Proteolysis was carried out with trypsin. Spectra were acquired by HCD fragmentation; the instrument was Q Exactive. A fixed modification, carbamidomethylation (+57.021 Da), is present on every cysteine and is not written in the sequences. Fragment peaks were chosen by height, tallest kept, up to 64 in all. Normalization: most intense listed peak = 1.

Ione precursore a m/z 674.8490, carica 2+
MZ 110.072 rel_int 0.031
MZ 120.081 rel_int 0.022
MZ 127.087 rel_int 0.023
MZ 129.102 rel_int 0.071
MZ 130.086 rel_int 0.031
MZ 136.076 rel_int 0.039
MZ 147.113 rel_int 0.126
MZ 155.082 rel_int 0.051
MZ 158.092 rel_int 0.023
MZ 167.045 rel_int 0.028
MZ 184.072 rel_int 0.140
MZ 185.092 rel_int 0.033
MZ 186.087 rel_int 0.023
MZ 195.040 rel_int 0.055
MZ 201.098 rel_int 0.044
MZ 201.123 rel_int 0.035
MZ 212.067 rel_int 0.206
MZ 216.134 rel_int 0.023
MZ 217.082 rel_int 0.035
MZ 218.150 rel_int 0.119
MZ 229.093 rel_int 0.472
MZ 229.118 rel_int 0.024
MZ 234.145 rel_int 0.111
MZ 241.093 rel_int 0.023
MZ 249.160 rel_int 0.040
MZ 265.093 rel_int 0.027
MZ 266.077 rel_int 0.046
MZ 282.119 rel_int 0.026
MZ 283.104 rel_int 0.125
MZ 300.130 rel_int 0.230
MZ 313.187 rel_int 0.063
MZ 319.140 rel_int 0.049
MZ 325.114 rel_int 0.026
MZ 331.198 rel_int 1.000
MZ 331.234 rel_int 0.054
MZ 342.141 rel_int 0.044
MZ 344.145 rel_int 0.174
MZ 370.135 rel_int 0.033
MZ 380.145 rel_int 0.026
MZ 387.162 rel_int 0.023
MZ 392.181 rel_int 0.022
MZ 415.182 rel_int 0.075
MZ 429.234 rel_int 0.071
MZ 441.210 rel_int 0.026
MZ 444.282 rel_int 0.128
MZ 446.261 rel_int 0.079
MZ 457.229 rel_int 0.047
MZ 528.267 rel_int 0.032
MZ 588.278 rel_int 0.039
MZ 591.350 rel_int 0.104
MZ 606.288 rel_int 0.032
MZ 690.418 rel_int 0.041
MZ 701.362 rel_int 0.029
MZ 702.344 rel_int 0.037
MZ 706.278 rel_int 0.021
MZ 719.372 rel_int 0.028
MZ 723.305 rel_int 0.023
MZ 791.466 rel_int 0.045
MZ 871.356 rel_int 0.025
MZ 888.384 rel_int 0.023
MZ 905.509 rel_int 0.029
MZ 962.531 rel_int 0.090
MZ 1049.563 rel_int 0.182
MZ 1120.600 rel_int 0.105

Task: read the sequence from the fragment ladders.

The precursor ion (m/z 674.8490, charge 2+) has a neutral mass of 1347.683 Da.

Stepping through the y ions from the C-terminus, beginning from water plus a proton (19.018):
y1 147.113: +128.095 = K
y2 234.145: +87.032 = S
y3 331.198: +97.053 = P
y4 444.282: +113.084 = L/I
y5 591.350: +147.068 = F
y6 690.418: +99.068 = V
y7 791.466: +101.048 = T
y8 905.509: +114.043 = N
y9 962.531: +57.022 = G
y10 1049.563: +87.032 = S
y11 1120.600: +71.037 = A
From: last y ion; to: whole peptide (MH+); difference: 228.09 = a gap that fits M + P, or N + N (order open)

b series from the N-terminal end, starting value H+ (1.007):
b2 229.093: +228.086 = a gap that fits M + P, or N + N (order open)
b3 300.130: +71.037 = A
b4 387.162: +87.032 = S

Together the steps give [228.086]ASGNTVFLPSK, with each open stretch written as its mass. Read L as L or I.

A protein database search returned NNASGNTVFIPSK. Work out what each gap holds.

228.086 Da is NN, whose residues add up to 228.086.
The peptide's calculated mass is 1347.678 Da.

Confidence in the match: 99%
Assignments:
331.198 y3
229.093 b2
300.130 b3
212.067 b2-17
1049.563 y10
444.282 y4
147.113 y1
283.104 b3-17
234.145 y2
1120.600 y11
591.350 y5
962.531 y9
129.102 y1-18
313.187 y3-18
791.466 y7
201.098 a2
690.418 y6
201.123 int TV
185.092 int PS
370.135 b4-17
130.086 y1-17
905.509 y8
282.119 b3-18
186.087 int NA
158.092 int NA-28
216.134 y2-18
888.384 b9-17
387.162 b4
120.081 F immonium